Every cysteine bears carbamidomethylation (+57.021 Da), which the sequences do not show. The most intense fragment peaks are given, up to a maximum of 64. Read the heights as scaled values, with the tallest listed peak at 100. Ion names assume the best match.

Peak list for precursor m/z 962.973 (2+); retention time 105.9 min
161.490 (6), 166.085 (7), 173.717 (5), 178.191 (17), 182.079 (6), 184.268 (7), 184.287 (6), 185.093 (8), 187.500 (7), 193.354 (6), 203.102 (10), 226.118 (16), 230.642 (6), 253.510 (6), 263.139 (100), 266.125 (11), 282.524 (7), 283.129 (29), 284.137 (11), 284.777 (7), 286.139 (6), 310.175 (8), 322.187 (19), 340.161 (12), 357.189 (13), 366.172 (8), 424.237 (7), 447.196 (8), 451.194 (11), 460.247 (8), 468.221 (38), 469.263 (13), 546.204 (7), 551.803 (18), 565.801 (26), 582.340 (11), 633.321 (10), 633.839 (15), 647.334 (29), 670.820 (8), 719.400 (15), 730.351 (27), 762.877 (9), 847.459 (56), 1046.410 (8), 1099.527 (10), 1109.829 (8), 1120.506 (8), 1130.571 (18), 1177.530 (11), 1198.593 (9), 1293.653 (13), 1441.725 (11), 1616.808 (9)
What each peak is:
y1 +Y	182.079
y2 +T	283.129
b3 +AIH	322.187
b4 +F	469.263
b5 +I	582.340
b6 +H	719.400
b7 +Q	847.459
b7^2	424.237
b9 +PW	1130.571
b9^2	565.801
b10 +Y	1293.653
b10^2	647.334
y3-H2O	366.172
b12-NH3^2	762.877
Hits:
  AIHFIHQPWYFTTTY	0.99
Modified residues: none
Molecular formula: C96H125N21O22
Bond coverage: 9 of 14
Measured neutral mass: 1923.931 Da
Cleavage: one end was not made by the enzyme
Residues whose order the peaks leave open: A1-H3, P8-W9, F11-T13

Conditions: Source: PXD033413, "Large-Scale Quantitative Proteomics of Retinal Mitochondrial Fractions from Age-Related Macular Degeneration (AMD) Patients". Source organism: Homo sapiens. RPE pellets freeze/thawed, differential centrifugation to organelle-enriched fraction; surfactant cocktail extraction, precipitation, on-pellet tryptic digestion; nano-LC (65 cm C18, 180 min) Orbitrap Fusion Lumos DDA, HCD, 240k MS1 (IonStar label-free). Conditions of this sample: material: retinal pigment epithelium, organelle-enriched fraction; clinical group: no AMD (Minnesota Grading System stage 1). Enzymatic digestion was performed using trypsin. The data come from Orbitrap Fusion Lumos.